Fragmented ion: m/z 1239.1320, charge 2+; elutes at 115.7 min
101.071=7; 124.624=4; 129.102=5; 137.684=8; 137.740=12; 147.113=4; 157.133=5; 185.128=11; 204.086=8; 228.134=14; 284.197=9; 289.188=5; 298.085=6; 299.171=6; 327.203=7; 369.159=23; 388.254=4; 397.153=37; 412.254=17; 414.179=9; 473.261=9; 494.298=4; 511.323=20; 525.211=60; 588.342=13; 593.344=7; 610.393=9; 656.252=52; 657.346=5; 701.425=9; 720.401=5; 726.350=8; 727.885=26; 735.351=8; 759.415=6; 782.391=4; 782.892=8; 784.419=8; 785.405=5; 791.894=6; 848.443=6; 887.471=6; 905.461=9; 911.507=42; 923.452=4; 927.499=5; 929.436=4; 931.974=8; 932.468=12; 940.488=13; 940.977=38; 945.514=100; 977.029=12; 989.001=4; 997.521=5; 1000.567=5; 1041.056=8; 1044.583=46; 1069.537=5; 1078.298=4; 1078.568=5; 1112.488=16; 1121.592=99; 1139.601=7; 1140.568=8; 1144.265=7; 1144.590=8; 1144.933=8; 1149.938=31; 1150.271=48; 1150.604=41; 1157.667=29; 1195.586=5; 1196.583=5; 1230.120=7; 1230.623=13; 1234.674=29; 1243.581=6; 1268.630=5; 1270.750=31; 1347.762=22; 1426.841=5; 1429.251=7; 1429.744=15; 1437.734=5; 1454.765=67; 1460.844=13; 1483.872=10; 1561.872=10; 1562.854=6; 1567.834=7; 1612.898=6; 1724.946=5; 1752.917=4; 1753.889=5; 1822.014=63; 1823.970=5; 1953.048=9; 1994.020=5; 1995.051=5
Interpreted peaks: 101.071 (imm Q), 298.085 (b3), 369.159 (a4), 397.153 (b4), 525.211 (b5), 588.342 (int(PYTLL)), 593.344 (y5), 656.252 (b6), 701.425 (int(PYTLLL)), 911.507 (y16^2), 977.029 (y17^2), 1041.056 (y18^2), 1069.537 (b20-H2O^2), 1112.488 (b10-H2O), 1121.592 (y10), 1230.120 (parent-H2O^2), 1230.623 (parent-NH3^2), 1234.674 (y11), 1243.581 (b11), 1347.762 (y12), 1460.844 (y13), 1724.946 (y15), 1822.014 (y16), 1953.048 (y17)
Candidates:
  C[Pyro-carbamidomethyl]GPVQMPYTLLLPSSKEGLTFR | 70%

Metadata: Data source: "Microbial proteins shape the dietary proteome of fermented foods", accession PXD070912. Sample details: material: tempeh; extract: SDS lysate, S-Trap tryptic peptides. Cleavage enzyme: trypsin. Acquisition details: instrument Orbitrap Exploris 480, fragmentation HCD.